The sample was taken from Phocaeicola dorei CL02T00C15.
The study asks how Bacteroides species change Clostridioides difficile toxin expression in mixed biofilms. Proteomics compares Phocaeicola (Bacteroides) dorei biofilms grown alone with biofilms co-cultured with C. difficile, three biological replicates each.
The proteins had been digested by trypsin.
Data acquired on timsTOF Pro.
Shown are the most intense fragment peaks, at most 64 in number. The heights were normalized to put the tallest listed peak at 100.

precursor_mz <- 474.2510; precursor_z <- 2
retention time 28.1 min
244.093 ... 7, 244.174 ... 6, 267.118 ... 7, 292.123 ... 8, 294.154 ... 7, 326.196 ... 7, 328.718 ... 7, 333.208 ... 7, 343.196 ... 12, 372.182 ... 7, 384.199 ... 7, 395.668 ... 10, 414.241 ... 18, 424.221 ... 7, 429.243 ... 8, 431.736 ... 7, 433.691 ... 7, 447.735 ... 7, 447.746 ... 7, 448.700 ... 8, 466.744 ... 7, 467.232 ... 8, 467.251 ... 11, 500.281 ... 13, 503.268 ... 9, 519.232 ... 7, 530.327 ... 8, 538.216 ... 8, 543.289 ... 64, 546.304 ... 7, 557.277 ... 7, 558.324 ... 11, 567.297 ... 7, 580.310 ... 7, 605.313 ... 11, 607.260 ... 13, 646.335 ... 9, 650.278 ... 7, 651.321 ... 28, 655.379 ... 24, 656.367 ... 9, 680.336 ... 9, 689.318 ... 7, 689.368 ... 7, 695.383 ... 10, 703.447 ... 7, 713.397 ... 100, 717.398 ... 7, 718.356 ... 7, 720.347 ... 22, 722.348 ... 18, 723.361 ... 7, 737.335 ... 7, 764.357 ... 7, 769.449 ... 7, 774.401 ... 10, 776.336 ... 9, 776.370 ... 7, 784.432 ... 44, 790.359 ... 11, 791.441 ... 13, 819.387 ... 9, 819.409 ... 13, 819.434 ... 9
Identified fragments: {"y4": 414.241, "y5": 543.289, "y6": 656.367, "y7": 713.397, "y8": 784.432, "y7-H2O": 695.383, "y8-NH3++": 384.199}
Proposed peptide: YAGIEAPAR
Confidence in the match: near certain
Molecular formula: C42H66N12O13
Precursor mass error: +0.2 ppm
Intensity explained: 32%
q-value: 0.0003
Residues whose order the peaks leave open: A6-R9